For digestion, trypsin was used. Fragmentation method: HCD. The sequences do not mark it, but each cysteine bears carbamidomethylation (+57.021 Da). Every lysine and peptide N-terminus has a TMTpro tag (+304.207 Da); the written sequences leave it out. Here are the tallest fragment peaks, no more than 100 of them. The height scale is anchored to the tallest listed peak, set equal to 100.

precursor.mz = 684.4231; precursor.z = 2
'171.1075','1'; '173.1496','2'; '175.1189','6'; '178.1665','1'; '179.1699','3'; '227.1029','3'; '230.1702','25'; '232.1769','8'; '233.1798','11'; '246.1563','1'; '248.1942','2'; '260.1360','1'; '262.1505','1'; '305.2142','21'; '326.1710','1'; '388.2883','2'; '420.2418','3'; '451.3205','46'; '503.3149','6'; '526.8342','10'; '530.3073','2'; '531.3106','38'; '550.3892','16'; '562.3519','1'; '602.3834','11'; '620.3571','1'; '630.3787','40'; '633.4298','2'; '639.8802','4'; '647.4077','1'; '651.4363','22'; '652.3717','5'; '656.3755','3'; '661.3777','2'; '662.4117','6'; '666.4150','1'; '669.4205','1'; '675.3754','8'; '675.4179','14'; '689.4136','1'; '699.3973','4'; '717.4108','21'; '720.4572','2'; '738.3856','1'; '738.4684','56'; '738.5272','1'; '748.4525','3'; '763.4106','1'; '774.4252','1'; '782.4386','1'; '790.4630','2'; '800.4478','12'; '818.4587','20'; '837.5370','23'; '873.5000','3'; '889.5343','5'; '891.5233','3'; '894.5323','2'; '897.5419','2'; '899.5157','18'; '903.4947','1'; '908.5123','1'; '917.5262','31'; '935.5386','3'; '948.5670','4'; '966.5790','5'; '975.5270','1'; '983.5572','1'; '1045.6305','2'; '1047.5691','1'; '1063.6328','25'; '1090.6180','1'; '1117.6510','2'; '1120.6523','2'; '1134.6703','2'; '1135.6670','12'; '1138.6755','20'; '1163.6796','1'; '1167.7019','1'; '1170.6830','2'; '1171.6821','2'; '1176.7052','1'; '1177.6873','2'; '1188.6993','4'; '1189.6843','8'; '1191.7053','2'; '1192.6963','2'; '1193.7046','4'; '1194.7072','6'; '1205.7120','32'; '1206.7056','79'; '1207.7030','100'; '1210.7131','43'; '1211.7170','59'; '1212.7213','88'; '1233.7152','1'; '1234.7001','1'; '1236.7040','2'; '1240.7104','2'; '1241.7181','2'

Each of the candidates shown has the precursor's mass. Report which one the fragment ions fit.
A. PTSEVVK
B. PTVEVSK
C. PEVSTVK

PEVSTVK, candidate C. Totals of matched b and y ions: 6 for A, 5 for B and 11 for C.

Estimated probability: 0.99
Marked peaks: 738.47 y4; 451.32 y1; 630.38 b3; 531.31 b2; 917.53 b6; 837.54 y5; 651.44 y3; 717.41 b4; 305.21 intact tag; 818.46 b5; 899.52 b6-H2O; 550.39 y2; 675.42 precursor-H2O^2+; 800.45 b5-H2O; 602.38 a3; 503.31 a2; 966.58 y6; 889.53 a6; 948.57 y6-H2O; 699.40 b4-H2O; 790.46 a5; 720.46 y4-H2O; 633.43 y3-H2O; 689.41 a4